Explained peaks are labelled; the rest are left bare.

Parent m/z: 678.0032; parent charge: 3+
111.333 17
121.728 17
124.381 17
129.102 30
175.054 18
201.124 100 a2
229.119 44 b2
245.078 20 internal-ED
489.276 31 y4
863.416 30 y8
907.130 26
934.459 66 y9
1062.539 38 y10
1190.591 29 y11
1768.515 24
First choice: VEEDIQQQKATGSEVSQR
Chance of being right: 90%
Mods: none | Elemental formula: C82H138N26O34 | Calculated monoisotopic mass: 2030.9869 Da | Matched intensity: 71% | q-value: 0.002 | Observed mass: 2030.988 Da

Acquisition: Proteolysis: trypsin. MS2 spectra: HCD, acquired on Q Exactive.